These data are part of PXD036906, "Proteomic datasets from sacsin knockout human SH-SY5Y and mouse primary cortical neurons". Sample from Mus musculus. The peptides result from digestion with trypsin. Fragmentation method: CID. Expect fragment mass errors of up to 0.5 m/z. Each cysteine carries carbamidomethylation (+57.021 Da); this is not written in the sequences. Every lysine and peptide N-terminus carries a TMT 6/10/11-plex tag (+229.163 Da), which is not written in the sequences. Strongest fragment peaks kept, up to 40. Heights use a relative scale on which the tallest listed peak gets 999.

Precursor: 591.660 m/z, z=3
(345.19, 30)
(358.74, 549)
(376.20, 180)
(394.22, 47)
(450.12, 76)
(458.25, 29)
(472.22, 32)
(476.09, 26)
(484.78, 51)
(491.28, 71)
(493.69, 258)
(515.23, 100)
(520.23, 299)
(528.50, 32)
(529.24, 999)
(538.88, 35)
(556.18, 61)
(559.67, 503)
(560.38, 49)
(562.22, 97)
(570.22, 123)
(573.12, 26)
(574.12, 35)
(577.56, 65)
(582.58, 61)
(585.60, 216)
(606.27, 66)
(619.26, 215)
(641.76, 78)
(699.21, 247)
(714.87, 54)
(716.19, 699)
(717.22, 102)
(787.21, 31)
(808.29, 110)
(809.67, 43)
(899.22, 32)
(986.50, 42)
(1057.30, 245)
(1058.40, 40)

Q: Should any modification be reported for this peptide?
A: No.

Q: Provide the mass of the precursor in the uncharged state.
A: 1771.958 Da, from (m/z − 1.00728) × 3.

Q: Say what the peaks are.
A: 376.20: y1 +K; 491.28: y2 +D; 562.22: y3 +A; 619.26: y4 +G; 716.19: y5 +P; 358.74: y5^2+; 787.21: y6 +A; 394.22: y6^2+; 714.87: y13^2+; 345.19: b1 +D; 450.12: b7^2+; 986.50: b8 +S; 493.69: b8^2+; 529.24: b9^2+ +A; 606.27: b11^2+ +PG; 641.76: b12^2+ +A; 699.21: b13^2+ +D; 484.78: b8-H2O^2+; 520.23: b9-H2O^2+; 585.60: precursor-H2O^3+; 717.22: y5 isotope

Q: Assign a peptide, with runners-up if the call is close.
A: DRNAAAASAPGADK (0.99)

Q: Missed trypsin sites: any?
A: 1 left uncut: after R2.